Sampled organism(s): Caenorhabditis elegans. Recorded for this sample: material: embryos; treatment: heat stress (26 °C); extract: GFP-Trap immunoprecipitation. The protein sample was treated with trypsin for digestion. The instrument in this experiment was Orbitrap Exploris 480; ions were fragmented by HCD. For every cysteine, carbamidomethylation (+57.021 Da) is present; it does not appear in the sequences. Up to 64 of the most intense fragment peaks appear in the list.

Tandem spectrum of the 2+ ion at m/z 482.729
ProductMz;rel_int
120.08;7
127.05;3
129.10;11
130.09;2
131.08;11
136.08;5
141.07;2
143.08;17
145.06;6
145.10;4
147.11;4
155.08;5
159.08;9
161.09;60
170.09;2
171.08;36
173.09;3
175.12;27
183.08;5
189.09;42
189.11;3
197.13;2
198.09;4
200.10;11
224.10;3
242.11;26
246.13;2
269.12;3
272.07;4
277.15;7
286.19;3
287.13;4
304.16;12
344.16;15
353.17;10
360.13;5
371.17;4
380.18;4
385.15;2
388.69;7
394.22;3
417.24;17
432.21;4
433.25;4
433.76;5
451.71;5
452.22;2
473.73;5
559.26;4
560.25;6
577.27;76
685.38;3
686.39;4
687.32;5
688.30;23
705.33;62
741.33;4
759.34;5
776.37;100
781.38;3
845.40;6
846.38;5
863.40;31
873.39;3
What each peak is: {"int SA-CO": 131.08, "int SA-H2O": 141.07, "int SA": 159.08, "a2": 161.09, "b2-H2O": 171.08, "y1": 175.12, "b2": 189.09, "int AQ": 200.10, "b3-H2O": 242.11, "y2-NH3": 287.13, "y2": 304.16, "y5-H2O(2+)": 344.16, "y5(2+)": 353.17, "int AQC": 360.13, "y6-NH3(2+)": 380.18, "y6(2+)": 388.69, "y3": 417.24, "y7(2+)": 432.21, "precursor-H2O(2+)": 473.73, "y4-H2O": 559.26, "y4-NH3": 560.25, "y4": 577.27, "y5-H2O": 687.32, "y5-NH3": 688.30, "y5": 705.33, "y6-NH3": 759.34, "y6": 776.37, "y7": 863.40}
Sequence: TSAQCLER - confident, 99%
Modified residues: only the fixed ones
Calculated mass: 963.4444 Da
Backbone bonds with an ion: 7 of 7
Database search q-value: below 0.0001
From protein: Cell division cycle 5-like protein (cdc-5l, G5EFC4)
Location: 92-99
Taxon: Caenorhabditis elegans
Observed mass: 963.443 Da
Residues whose order the peaks leave open: none